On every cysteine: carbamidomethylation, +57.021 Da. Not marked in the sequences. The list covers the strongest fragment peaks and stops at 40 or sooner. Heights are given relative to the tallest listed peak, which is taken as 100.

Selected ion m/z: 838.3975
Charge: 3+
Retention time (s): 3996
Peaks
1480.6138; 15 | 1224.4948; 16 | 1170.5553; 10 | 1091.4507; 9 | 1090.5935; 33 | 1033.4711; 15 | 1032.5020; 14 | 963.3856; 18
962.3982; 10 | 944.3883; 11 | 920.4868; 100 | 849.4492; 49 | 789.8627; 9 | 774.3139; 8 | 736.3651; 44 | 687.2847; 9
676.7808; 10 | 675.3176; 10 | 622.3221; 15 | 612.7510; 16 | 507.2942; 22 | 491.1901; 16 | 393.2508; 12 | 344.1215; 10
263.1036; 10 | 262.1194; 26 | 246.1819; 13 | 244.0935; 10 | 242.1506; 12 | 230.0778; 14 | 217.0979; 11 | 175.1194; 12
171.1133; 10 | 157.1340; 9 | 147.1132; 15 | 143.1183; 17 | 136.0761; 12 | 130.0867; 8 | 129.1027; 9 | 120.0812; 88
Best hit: FNSNSHSSTFDAGAGIALNDNFVK, probability 99%
Modifications: none | Theoretical neutral mass: 2512.1619 Da | Share of listed intensity explained: 84% | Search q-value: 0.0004 | Neutral mass: 2512.171 Da | Order taken from the database: F1-N2, S3-H6, S8-T9, F10-D11, A12-G13
Peak identities: y1 147.1132, y2 246.1819, y3 393.2508, y4 507.2942, y5 622.3221, y6 736.3651, y7 849.4492, y8 920.4868, y10 1090.5935, b2 262.1194, b6 687.2847, b7 774.3139, b9 962.3982, b11 1224.4948, b11++ 612.7510, b13++ 676.7808, b15 1480.6138, y1-H2O 129.1027, y1-NH3 130.0867, b9-H2O 944.3883, b10-H2O 1091.4507, internal-GI-CO 143.1183, internal-GI 171.1133, internal-ND 230.0778, internal-AGI 242.1506, internal-DAG 244.0935, internal-FD 263.1036, internal-NDN 344.1215, internal-NDNF 491.1901, Imm-F 120.0812

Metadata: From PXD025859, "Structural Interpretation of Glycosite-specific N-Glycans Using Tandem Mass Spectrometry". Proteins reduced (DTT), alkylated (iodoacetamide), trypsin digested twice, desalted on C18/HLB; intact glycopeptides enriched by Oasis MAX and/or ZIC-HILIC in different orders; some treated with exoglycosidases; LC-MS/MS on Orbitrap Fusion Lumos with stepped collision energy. Recorded for this sample: organism: Mus musculus; material: brain; treatment: sialidase. The digesting enzyme was trypsin. The fragmentation method was HCD, and the measurements were made on Orbitrap Fusion Lumos.